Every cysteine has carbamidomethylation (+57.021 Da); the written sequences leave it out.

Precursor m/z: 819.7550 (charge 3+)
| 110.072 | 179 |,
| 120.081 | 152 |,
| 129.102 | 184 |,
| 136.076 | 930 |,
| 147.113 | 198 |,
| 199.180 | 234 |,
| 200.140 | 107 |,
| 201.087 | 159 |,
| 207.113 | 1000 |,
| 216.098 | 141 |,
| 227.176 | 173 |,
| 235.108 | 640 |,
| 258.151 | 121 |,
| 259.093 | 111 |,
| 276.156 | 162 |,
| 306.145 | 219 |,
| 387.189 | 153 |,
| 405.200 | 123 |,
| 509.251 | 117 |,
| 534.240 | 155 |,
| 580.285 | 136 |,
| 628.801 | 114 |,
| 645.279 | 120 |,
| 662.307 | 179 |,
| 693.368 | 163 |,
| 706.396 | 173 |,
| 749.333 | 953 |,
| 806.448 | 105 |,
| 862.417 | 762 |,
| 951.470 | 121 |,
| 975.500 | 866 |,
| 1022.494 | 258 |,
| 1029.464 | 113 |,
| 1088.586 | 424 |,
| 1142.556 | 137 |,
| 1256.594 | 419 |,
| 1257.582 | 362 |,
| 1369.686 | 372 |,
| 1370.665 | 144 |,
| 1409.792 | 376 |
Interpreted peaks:
y1	147.113
y2	276.156
y3	405.200
y4	534.240
y5	662.307
y6	749.333
y7	862.417
y8	975.500
y9	1088.586
b2	235.108
b3	306.145
b10	1029.464
b11	1142.556
b12	1256.594
b12++	628.801
b13	1369.686
y1-H2O	129.102
y3-H2O	387.189
y5-NH3	645.279
y12-NH3++	706.396
a2	207.113
int. II-CO	199.180
int. AE	201.087
int. SQ	216.098
int. II	227.176
int. EE	259.093
imm H	110.072
imm Y	136.076
Possible identities: {"AYAEELASHGLNIILISQEEEK": 0.99}
Modifications: none; Molecular formula: C108H173N27O38; Theoretical neutral mass: 2456.2435 Da; Precursor error: -0.1 ppm; Bond coverage: 14 of 21; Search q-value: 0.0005; Source protein: Inactive hydroxysteroid dehydrogenase-like protein 1 (Hsdl1, Q4V8B7); Location: 82-103; Organism: Rattus norvegicus; Neutral mass: 2456.243 Da; Residues the ladder does not order: A1-Y2, E4-G10

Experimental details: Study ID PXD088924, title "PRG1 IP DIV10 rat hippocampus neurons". Organism of origin: Rattus norvegicus. Sample details: material: primary hippocampal neurons, immunoprecipitate; time: 10 days in vitro. Protein digestion was performed with trypsin. Analysis was carried out on Q Exactive HF-X. Multiply charged fragments may be listed at their singly charged m/z, since the data were charge-deconvoluted.